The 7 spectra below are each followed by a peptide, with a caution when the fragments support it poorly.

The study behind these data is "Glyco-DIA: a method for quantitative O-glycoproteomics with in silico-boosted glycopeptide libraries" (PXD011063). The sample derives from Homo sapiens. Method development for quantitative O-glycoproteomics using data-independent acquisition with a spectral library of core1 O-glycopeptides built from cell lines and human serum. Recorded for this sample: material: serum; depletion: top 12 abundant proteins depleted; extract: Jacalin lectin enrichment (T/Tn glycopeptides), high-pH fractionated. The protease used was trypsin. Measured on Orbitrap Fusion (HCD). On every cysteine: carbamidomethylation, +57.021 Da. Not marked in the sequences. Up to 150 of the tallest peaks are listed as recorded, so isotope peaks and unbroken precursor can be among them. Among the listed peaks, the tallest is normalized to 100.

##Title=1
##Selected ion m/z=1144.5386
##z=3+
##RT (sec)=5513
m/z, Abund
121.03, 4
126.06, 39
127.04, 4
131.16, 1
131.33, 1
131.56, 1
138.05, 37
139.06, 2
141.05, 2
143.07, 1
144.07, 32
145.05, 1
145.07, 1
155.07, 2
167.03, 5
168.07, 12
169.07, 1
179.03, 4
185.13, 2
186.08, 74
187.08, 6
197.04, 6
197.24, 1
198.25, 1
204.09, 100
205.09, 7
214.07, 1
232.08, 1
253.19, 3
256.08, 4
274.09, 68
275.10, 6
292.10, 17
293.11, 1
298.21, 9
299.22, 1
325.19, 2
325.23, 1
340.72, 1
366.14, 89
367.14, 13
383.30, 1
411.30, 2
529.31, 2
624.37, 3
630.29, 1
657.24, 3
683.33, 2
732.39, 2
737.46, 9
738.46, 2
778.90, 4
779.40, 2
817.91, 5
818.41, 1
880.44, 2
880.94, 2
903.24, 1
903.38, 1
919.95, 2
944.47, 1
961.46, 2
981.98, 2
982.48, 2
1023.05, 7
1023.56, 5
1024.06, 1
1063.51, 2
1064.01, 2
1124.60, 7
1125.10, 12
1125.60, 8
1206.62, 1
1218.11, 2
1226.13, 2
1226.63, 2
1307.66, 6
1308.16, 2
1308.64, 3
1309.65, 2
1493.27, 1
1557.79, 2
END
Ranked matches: no confident match

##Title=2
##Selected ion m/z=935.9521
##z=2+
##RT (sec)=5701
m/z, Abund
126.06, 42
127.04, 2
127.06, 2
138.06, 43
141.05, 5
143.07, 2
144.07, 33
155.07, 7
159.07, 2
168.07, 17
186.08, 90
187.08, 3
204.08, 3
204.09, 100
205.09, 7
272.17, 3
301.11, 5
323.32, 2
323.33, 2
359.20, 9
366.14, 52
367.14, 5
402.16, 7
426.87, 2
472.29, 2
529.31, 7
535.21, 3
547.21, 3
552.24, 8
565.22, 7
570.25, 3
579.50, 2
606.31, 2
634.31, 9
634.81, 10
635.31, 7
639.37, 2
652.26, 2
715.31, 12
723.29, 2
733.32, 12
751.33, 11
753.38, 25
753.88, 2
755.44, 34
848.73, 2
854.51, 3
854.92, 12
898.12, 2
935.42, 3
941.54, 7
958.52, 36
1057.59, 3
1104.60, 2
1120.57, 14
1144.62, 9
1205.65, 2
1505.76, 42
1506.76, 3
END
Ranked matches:
  GGADTYSVPSVLSPR with O-linked sugar of composition HexNAc1Hex1 (+365.132 Da) (unlocalised) [90%]
Ions assigned: 272.17 [y2+], 359.20 [y3+], 472.29 [y4+], 755.44 [y7+], 854.51 [y8+], 941.54 [y9+], 1104.60 [y10+], 1205.65 [y11+], 301.11 [b4+], 402.16 [b5+], 565.22 [b6+], 652.26 [b7+], 751.33 [b8+], 547.21 [b6-H2O+], 733.32 [b8-H2O+], 138.06 [ox HexNAc fragment], 144.07 [ox HexNAc fragment], 168.07 [ox HexNAc-2H2O], 186.08 [ox HexNAc-H2O], 204.09 [ox HexNAc], 366.14 [ox HexHexNAc], 753.38 [Y0++], 854.92 [Y1++], 1505.76 [Y0+], 187.08 [ox HexNAc-H2O isotope], 205.09 [ox HexNAc isotope], 367.14 [ox HexHexNAc isotope], 753.88 [Y0++ isotope], 1506.76 [Y0+ isotope]

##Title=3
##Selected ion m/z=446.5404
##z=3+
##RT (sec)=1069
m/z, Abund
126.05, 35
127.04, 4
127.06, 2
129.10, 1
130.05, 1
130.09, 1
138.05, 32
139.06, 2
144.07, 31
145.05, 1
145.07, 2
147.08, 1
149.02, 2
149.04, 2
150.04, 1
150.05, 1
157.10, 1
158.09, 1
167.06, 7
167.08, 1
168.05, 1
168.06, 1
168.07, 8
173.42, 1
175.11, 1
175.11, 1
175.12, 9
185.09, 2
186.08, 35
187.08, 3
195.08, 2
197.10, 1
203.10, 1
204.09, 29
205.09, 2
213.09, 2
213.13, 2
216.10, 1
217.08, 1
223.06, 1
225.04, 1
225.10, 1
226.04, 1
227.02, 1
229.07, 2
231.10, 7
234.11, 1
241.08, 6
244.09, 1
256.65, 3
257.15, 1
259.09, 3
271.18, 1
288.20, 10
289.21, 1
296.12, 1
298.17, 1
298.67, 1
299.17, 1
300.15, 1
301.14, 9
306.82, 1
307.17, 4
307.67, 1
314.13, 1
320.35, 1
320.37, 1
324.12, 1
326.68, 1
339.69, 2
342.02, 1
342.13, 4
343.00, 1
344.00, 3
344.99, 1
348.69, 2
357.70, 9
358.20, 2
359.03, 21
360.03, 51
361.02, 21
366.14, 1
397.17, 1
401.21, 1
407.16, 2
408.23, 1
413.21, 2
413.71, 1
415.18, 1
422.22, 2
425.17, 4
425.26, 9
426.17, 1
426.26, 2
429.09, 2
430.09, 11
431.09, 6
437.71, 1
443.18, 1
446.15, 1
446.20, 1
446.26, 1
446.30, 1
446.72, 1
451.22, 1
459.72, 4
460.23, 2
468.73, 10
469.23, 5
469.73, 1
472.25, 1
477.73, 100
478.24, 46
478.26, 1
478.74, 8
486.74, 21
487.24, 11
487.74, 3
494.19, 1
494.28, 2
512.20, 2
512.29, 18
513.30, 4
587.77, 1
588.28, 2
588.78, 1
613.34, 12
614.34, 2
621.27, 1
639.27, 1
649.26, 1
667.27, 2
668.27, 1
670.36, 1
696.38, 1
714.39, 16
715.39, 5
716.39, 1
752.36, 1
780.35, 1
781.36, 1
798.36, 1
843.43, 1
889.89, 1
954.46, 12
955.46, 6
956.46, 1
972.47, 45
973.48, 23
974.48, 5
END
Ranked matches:
  EETTSHLR with O-linked sugar of composition HexNAc1Hex1 (+365.132 Da); the site is not settled [90%]
Ions assigned: 175.12 [y1+], 288.20 [y2+], 425.26 [y3+], 213.13 [y3++], 512.29 [y4+], 256.65 [y4++], 613.34 [y5+], 307.17 [y5++], 714.39 [y6+], 357.70 [y6++], 843.43 [y7+], 422.22 [y7++], 259.09 [b2+], 271.18 [y2-NH3+], 494.28 [y4-H2O+], 696.38 [y6-H2O+], 348.69 [y6-H2O++], 413.21 [y7-H2O++], 241.08 [b2-H2O+], 342.13 [b3-H2O+], 667.27 [b6-H2O+], 231.10 [a2+], 138.05 [ox HexNAc fragment], 144.07 [ox HexNAc fragment], 168.07 [ox HexNAc-2H2O], 186.08 [ox HexNAc-H2O], 204.09 [ox HexNAc], 486.74 [Y0++], 588.28 [Y1++], 972.47 [Y0+], 175.11 [internal TT-CO], 185.09 [internal TT-H2O], 197.10 [internal SH-CO], 203.10 [internal TT], 225.10 [internal SH], 139.06 [ox HexNAc fragment isotope], 145.07 [ox HexNAc fragment isotope], 187.08 [ox HexNAc-H2O isotope], 205.09 [ox HexNAc isotope], 257.15 [y4++ isotope], 289.21 [y2+ isotope], 307.67 [y5++ isotope], 358.20 [y6++ isotope], 413.71 [y7-H2O++ isotope], 426.26 [y3+ isotope], 487.24 [Y0++ isotope], 487.74 [Y0++ 2nd isotope], 513.30 [y4+ isotope], 588.78 [Y1++ isotope], 614.34 [y5+ isotope], 668.27 [b6-H2O+ isotope], 715.39 [y6+ isotope], 716.39 [y6+ 2nd isotope], 973.48 [Y0+ isotope], 974.48 [Y0+ 2nd isotope]

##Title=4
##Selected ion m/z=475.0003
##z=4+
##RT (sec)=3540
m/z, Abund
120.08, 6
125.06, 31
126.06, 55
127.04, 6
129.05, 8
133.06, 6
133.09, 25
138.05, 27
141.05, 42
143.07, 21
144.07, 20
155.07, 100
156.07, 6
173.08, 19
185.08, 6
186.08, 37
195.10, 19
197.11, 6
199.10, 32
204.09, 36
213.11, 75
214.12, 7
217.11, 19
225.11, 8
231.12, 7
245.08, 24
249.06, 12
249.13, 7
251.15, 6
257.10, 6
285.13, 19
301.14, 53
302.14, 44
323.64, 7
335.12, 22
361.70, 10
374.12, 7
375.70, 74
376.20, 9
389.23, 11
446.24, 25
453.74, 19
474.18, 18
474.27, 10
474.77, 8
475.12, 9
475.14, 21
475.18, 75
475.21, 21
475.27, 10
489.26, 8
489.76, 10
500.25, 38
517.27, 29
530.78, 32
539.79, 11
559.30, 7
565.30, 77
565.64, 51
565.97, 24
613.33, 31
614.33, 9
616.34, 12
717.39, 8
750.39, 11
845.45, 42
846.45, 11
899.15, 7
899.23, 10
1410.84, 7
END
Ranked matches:
  RVEDLHVGATVAPSSR with O-linked sugar of composition HexNAc1 (+203.079 Da); the site is not settled [90%]
Ions assigned: 446.24 [y4+], 517.27 [y5+], 616.34 [y6+], 717.39 [y7+], 845.45 [y9+], 500.25 [b4+], 613.33 [b5+], 750.39 [b6+], 375.70 [b6++], 453.74 [b8++], 489.26 [b9++], 539.79 [b10++], 120.08 [b2-NH3++], 530.78 [b10-H2O++], 138.05 [ox HexNAc fragment], 144.07 [ox HexNAc fragment], 186.08 [ox HexNAc-H2O], 204.09 [ox HexNAc], 565.30 [Y0+++], 251.15 [internal LH], 376.20 [b6++ isotope], 565.64 [Y0+++ isotope], 565.97 [Y0+++ 2nd isotope], 614.33 [b5+ isotope], 846.45 [y9+ isotope]

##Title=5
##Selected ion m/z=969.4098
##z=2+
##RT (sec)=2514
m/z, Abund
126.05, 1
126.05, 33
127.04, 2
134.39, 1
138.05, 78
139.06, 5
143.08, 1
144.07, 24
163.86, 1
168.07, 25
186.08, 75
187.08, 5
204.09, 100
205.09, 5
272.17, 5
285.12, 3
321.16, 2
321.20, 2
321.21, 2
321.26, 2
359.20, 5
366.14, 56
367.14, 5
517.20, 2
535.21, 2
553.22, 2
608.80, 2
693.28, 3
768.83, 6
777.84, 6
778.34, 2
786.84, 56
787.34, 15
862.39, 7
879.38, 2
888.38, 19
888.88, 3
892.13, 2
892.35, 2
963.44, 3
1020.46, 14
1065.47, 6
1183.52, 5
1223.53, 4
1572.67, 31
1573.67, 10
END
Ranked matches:
  GGSTSYGTGSETESPR with O-linked sugar of composition HexNAc1Hex1 (+365.132 Da) (unlocalised) [90%]
Ions assigned: 272.17 [y2+], 359.20 [y3+], 862.39 [y8+], 963.44 [y9+], 1020.46 [y10+], 1183.52 [y11+], 553.22 [b6+], 285.12 [b4-H2O+], 535.21 [b6-H2O+], 693.28 [b8-H2O+], 138.05 [ox HexNAc fragment], 144.07 [ox HexNAc fragment], 168.07 [ox HexNAc-2H2O], 186.08 [ox HexNAc-H2O], 204.09 [ox HexNAc], 366.14 [ox HexHexNAc], 786.84 [Y0++], 888.38 [Y1++], 1572.67 [Y0+], 139.06 [ox HexNAc fragment isotope], 187.08 [ox HexNAc-H2O isotope], 205.09 [ox HexNAc isotope], 367.14 [ox HexHexNAc isotope], 787.34 [Y0++ isotope], 888.88 [Y1++ isotope], 1573.67 [Y0+ isotope]

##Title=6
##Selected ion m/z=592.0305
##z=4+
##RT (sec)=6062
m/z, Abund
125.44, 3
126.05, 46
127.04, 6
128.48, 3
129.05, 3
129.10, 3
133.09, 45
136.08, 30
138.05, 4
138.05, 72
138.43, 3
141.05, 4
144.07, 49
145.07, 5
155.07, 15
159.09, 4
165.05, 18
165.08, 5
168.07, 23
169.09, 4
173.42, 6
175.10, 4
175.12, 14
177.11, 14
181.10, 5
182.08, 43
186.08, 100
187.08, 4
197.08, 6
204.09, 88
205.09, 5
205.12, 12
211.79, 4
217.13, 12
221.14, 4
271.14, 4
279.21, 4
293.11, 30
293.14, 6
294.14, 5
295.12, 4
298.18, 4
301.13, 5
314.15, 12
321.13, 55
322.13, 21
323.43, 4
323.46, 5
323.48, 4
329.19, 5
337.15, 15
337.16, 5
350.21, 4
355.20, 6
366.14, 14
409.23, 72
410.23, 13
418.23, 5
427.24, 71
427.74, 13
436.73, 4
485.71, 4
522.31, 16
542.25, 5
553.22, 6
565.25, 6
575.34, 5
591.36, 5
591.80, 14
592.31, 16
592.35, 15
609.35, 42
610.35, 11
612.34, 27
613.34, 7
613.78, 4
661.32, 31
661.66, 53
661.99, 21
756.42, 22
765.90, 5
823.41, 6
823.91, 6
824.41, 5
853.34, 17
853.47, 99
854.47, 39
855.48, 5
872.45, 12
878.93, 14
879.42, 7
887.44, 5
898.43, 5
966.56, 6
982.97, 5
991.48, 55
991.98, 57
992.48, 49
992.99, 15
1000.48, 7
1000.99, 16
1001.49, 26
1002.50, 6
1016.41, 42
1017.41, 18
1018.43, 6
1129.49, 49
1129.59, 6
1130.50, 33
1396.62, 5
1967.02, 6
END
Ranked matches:
  EPQDTYHYLPFSLPHR plus O-linked sugar of composition HexNAc1Hex1 (+365.132 Da), site not determined [90%]
Ions assigned: 175.12 [y1+], 409.23 [y3+], 205.12 [y3++], 522.31 [y4+], 609.35 [y5+], 756.42 [y6+], 853.47 [y7+], 427.24 [y7++], 966.56 [y8+], 765.90 [y12++], 823.41 [y13++], 887.44 [y14++], 418.23 [y7-H2O++], 878.93 [y14-NH3++], 337.15 [b3-H2O+], 553.22 [b5-H2O+], 853.34 [b7-H2O+], 1016.41 [b8-H2O+], 1129.49 [b9-H2O+], 565.25 [b9-H2O++], 613.78 [b10-H2O++], 138.05 [ox HexNAc fragment], 144.07 [ox HexNAc fragment], 168.07 [ox HexNAc-2H2O], 186.08 [ox HexNAc-H2O], 204.09 [ox HexNAc], 366.14 [ox HexHexNAc], 1000.48 [Y0++], 298.18 [internal SLP], 301.13 [internal YH], 136.08 [imm(Y)], 145.07 [ox HexNAc fragment isotope], 187.08 [ox HexNAc-H2O isotope], 205.09 [ox HexNAc isotope], 410.23 [y3+ isotope], 427.74 [y7++ isotope], 610.35 [y5+ isotope], 823.91 [y13++ isotope], 824.41 [y13++ 2nd isotope], 854.47 [y7+ isotope], 855.48 [y7+ 2nd isotope], 879.42 [y14-NH3++ isotope], 1000.99 [Y0++ isotope], 1001.49 [Y0++ 2nd isotope], 1017.41 [b8-H2O+ isotope], 1130.50 [b9-H2O+ isotope]

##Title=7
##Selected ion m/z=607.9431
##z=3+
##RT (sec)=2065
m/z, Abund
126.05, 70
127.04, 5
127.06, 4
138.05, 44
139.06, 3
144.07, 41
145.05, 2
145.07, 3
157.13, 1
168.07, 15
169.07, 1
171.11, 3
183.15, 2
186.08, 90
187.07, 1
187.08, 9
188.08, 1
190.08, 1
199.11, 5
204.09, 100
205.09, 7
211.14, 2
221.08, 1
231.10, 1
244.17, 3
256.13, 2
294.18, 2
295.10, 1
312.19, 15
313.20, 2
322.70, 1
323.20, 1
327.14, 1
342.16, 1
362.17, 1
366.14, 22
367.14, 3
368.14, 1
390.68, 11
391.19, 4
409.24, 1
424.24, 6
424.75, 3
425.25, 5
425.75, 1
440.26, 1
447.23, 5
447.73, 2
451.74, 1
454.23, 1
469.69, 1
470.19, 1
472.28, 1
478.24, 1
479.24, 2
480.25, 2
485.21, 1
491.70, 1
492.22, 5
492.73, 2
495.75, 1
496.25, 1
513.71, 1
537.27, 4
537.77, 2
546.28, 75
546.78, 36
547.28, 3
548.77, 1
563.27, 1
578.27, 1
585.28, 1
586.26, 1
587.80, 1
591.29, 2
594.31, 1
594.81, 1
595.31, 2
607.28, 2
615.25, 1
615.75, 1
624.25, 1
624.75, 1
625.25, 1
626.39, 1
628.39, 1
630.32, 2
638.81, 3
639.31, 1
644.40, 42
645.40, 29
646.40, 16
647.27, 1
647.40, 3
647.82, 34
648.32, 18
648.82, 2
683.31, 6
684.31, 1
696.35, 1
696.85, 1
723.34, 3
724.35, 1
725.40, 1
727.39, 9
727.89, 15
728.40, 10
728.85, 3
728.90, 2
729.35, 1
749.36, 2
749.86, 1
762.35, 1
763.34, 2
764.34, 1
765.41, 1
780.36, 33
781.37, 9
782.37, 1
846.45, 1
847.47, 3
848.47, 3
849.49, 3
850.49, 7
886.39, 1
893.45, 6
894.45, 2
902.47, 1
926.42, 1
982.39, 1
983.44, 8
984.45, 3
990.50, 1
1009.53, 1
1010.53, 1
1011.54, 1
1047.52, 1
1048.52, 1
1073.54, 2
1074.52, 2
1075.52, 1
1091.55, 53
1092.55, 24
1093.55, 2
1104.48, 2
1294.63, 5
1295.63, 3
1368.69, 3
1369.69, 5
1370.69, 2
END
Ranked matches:
  TPLKN(+730.26)GSSCK [90%]
Mods: an N-glycan of composition HexNAc2Hex2 on N5
Intensity explained: 66%
Ions assigned: 780.36 [y7+], 390.68 [y7++], 893.45 [y8+], 447.23 [y8++], 495.75 [y9++], 199.11 [b2+], 312.19 [b3+], 762.35 [y7-H2O+], 763.34 [y7-NH3+], 294.18 [b3-H2O+], 171.11 [a2+], 138.05 [ox HexNAc fragment], 144.07 [ox HexNAc fragment], 168.07 [ox HexNAc-2H2O], 186.08 [ox HexNAc-H2O], 204.09 [ox HexNAc], 366.14 [ox HexHexNAc], 546.28 [Y0++], 647.82 [Y1++], 749.36 [Y2++], 1091.55 [Y0+], 1294.63 [Y1+], 183.15 [internal PL-CO], 211.14 [internal PL], 139.06 [ox HexNAc fragment isotope], 145.07 [ox HexNAc fragment isotope], 169.07 [ox HexNAc-2H2O isotope], 187.08 [ox HexNAc-H2O isotope], 188.08 [ox HexNAc-H2O 2nd isotope], 205.09 [ox HexNAc isotope], 313.20 [b3+ isotope], 367.14 [ox HexHexNAc isotope], 368.14 [ox HexHexNAc 2nd isotope], 391.19 [y7++ isotope], 447.73 [y8++ isotope], 496.25 [y9++ isotope], 546.78 [Y0++ isotope], 547.28 [Y0++ 2nd isotope], 648.32 [Y1++ isotope], 648.82 [Y1++ 2nd isotope], 749.86 [Y2++ isotope], 764.34 [y7-NH3+ isotope], 781.37 [y7+ isotope], 782.37 [y7+ 2nd isotope], 894.45 [y8+ isotope], 1092.55 [Y0+ isotope], 1093.55 [Y0+ 2nd isotope], 1295.63 [Y1+ isotope]